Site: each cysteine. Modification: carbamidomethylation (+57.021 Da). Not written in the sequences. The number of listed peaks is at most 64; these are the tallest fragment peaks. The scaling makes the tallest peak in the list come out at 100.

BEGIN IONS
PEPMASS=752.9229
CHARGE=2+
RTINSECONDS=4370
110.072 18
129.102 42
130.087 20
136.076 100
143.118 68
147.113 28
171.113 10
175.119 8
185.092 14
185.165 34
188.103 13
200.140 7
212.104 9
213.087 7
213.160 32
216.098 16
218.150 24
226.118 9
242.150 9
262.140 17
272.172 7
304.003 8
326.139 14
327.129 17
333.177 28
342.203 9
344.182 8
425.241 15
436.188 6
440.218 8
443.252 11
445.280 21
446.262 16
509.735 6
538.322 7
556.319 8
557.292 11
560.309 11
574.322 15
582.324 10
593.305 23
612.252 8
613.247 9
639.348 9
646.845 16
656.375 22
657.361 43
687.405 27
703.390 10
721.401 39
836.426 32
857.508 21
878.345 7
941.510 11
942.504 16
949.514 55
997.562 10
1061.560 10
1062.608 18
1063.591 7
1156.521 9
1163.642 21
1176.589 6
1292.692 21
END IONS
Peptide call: VLETIIDKGYTPR
Match confidence: 99%
Modified residues: none | Formula: C68H113N17O21 | Monoisotopic mass: 1503.8297 Da | Precursor error: +1.0 ppm | Share of listed intensity explained: 43% | Residues the ladder does not order: G9-T11
Fragment annotation: y1 at 175.12; y2 at 272.17; y5 at 593.31; y6 at 721.40; y7 at 836.43; y8 at 949.51; y10 at 1163.64; y10^2+ at 582.32; y11 at 1292.69; y11^2+ at 646.85; y12^2+ at 703.39; b2 at 213.16; b3 at 342.20; b4 at 443.25; b4-H2O at 425.24; b5-H2O at 538.32; b12-NH3^2+ at 657.36; a2 at 185.17; internal LET at 344.18; imm Y at 136.08
Probable second peptide in the scan: NTNDGM(ox)GIIQIADK, charge 2, m/z 753.37; its peaks: y1 at 147.11; b2 at 216.10; y2 at 262.14; y3 at 333.18; y4 at 446.26; y5 at 574.32; y6 at 687.41; y8 at 857.51; y10 at 1061.56; y11 at 1176.59

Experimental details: Sample source (organism): Helicobacter cinaedi CCUG 18818 = ATCC BAA-847. The proteins were cleaved with trypsin. The instrument was Q Exactive HF.